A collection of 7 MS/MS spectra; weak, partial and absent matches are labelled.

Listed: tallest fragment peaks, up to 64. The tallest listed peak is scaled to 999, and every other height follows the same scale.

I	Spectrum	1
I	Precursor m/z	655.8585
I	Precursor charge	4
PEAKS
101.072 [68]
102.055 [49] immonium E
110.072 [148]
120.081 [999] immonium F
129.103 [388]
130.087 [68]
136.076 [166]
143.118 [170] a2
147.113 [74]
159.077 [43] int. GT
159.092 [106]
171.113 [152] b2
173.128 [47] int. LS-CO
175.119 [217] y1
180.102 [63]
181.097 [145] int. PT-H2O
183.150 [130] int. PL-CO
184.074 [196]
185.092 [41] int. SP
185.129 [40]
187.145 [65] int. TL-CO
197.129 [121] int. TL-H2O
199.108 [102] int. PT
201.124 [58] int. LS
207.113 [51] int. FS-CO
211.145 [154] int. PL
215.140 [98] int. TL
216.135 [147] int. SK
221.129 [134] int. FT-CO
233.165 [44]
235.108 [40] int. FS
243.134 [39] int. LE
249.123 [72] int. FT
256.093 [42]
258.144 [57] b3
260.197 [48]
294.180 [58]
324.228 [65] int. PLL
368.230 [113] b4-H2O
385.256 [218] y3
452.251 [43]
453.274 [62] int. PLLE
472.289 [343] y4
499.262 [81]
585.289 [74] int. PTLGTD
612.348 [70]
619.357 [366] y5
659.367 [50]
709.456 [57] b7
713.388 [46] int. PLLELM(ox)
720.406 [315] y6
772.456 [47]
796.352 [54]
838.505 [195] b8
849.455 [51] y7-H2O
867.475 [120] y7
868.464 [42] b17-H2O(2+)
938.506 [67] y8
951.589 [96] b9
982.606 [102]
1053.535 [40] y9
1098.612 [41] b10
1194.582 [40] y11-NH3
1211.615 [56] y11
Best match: GLSKPLLELM(ox)PTLGTDAFTFSPIR
Confidence in the match: near certain

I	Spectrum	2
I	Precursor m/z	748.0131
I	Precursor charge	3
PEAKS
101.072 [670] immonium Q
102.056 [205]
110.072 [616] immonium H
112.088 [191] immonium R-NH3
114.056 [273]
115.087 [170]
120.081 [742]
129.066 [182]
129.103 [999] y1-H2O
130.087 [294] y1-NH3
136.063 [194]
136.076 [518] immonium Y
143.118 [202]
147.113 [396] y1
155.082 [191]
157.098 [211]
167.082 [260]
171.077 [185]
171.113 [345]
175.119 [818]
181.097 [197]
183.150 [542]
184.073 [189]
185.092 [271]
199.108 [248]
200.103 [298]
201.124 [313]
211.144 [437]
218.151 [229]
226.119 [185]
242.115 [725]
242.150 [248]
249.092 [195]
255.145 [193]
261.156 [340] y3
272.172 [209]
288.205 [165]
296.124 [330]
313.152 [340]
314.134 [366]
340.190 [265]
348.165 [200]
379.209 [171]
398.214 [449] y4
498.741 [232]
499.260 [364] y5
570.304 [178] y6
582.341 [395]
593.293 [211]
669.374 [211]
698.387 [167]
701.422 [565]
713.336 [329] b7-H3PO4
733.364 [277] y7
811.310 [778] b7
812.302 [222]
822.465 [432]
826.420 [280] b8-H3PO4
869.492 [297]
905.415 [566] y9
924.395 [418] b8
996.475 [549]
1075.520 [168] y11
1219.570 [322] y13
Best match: RTSS(ph)NGQLVGSGIGDYATHGGK
Confidence in the match: toss-up
Other candidates: RTS(ph)SNGQLVGSGIGDYATHGGK - long shot; RT(ph)SSNGQLVGSGIGDYATHGGK - long shot
Positional isomers that this scan does not fully resolve.

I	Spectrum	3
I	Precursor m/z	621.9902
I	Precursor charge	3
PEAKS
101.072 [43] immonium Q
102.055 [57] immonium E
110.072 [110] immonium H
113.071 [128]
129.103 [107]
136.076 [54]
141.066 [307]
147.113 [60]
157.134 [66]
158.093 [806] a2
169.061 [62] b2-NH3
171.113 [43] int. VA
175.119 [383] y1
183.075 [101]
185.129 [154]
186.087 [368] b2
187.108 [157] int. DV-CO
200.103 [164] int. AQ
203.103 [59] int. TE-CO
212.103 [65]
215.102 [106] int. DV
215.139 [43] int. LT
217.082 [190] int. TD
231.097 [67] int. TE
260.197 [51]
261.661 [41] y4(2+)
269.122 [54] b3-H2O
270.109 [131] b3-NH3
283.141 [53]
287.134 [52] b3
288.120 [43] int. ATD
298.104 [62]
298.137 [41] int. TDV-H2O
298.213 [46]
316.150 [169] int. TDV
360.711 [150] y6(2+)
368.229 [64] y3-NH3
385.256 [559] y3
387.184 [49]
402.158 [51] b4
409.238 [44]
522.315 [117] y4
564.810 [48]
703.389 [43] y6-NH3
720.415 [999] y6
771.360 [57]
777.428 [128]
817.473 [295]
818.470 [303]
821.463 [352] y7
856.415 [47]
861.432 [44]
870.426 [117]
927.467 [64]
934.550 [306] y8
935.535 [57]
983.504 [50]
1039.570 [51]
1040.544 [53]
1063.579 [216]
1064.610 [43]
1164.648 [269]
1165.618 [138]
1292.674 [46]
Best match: NATDVAQTELTPTHPIR
Confidence in the match: near certain

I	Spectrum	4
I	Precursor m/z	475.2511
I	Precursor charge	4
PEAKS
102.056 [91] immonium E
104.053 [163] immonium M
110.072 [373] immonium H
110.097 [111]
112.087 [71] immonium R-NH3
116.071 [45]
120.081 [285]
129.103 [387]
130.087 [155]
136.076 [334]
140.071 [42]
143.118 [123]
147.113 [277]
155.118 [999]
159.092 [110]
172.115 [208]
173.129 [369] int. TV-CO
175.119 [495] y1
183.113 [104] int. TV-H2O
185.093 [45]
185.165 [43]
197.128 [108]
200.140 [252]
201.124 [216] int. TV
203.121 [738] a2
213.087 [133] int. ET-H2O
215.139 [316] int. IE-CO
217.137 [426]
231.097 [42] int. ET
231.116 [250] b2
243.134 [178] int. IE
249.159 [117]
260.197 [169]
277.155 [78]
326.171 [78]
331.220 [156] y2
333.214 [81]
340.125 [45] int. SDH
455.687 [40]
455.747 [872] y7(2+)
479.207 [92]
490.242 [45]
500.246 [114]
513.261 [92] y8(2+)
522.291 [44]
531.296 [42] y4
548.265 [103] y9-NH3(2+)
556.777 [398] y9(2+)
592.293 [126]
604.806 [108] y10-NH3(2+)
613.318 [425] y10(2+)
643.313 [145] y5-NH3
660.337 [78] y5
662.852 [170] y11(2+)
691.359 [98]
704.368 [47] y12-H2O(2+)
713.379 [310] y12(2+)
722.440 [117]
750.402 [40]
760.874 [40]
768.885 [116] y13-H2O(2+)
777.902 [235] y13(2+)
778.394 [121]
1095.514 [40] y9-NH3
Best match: VMIETVISDHIEAERR
Confidence in the match: near certain

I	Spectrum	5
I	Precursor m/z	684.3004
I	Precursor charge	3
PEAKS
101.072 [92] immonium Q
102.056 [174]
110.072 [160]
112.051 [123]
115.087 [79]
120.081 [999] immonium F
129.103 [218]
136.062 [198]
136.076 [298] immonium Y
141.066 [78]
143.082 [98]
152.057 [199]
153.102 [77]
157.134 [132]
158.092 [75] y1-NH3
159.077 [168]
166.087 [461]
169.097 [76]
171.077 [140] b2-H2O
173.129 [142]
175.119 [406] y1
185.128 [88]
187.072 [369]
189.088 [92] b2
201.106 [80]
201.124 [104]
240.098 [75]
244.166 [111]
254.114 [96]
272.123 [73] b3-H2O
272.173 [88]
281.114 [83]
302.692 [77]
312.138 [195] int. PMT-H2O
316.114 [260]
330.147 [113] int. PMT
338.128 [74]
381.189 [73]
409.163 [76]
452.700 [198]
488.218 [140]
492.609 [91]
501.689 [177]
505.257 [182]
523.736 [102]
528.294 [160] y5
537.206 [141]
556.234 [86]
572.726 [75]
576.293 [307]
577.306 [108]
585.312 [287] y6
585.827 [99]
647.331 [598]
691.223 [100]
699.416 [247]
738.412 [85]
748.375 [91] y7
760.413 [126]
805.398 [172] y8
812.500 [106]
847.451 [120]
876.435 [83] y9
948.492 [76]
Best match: TSTFPMT(ph)PMTAGYGPGQAR
Confidence in the match: toss-up
Other candidates: TSTFPMTPMT(ph)AGYGPGQAR - long shot; TST(ph)FPMTPMTAGYGPGQAR - long shot; TS(ph)TFPMTPMTAGYGPGQAR - long shot
Positional isomers that this scan does not fully resolve.

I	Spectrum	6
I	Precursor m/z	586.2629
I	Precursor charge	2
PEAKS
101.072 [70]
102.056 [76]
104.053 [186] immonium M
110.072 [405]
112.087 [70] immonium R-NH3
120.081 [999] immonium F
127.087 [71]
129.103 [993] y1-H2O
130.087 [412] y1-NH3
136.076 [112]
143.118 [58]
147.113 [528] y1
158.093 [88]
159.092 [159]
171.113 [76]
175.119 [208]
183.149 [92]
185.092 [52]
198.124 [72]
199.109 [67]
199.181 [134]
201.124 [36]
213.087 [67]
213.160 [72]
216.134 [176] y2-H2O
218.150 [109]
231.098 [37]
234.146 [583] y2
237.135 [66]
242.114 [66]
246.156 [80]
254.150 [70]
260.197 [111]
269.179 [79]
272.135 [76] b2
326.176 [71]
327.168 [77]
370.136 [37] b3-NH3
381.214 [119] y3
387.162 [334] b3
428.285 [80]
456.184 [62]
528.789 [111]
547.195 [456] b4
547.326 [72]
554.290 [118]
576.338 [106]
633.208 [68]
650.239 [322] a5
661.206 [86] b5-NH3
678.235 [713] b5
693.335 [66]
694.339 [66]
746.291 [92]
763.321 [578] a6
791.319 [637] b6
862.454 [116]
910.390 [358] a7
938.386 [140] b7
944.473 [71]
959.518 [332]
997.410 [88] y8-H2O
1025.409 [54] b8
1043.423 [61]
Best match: RDDC(cam)MLFSK
Confidence in the match: near certain

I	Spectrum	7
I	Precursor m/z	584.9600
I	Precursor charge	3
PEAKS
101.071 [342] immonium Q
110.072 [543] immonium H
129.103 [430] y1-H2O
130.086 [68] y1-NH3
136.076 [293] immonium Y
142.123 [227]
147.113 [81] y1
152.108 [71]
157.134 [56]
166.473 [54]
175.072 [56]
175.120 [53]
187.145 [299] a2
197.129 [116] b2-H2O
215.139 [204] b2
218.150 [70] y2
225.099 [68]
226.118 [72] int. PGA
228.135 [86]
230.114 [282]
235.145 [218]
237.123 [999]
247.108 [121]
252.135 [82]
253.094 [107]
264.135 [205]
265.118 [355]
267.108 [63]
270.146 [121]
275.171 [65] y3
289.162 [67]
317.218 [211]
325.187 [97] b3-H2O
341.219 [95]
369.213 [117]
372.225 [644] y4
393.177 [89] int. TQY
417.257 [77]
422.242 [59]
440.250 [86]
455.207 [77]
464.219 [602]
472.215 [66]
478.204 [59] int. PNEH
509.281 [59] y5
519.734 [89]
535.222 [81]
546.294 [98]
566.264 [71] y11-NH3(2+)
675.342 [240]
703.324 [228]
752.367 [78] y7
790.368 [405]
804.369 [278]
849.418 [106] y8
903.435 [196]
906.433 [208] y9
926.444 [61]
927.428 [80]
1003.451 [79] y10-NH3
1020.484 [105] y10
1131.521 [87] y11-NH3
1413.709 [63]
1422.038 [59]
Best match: LTQYVQNGPNEHPGAK
Confidence in the match: near certain

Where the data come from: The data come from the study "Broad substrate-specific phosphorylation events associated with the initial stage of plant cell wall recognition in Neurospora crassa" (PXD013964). Source organism: Neurospora crassa. The proteins had been digested by trypsin. For these measurements the instrument was Q Exactive.